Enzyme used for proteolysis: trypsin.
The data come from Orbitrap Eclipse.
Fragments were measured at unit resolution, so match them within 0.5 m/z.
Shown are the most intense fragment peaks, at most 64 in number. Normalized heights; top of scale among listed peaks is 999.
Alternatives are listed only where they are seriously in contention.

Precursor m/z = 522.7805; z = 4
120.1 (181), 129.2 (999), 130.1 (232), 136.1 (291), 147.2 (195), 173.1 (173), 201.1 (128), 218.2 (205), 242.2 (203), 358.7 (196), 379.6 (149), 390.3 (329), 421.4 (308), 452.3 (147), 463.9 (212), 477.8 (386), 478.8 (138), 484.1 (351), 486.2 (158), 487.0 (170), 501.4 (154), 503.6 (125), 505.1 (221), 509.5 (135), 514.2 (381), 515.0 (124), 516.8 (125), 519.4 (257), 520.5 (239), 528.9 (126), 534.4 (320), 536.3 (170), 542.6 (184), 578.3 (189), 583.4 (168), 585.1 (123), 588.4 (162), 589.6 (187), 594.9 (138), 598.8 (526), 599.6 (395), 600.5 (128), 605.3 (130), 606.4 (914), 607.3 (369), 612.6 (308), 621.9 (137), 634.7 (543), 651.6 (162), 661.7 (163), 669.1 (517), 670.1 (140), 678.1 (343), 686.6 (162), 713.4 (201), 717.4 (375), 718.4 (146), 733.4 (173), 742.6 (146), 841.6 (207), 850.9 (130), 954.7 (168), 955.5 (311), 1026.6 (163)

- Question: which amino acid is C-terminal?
  Lysine, i.e. K.

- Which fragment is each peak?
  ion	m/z
y1-H2O	129.2
immonium Y	136.1
y1	147.2
y2	218.2
b2	242.2
y4	390.3
b7^2	421.4
b4-H2O or b12^3	452.3
b8^2	477.8
y5	519.4
b9^2	534.4
y6-H2O	588.4
b10^2	598.8
y6	606.4
y6 isotope	607.3
b11^2	634.7
b12-H2O^2	669.1
b12^2	678.1
y7-NH3	717.4
y7-NH3 isotope	718.4
b7	841.6
b8	954.7

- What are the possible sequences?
  LKLDAYHLLEASQSETAAK
How sure: 99%

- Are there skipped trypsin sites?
  The count is 1, after K2.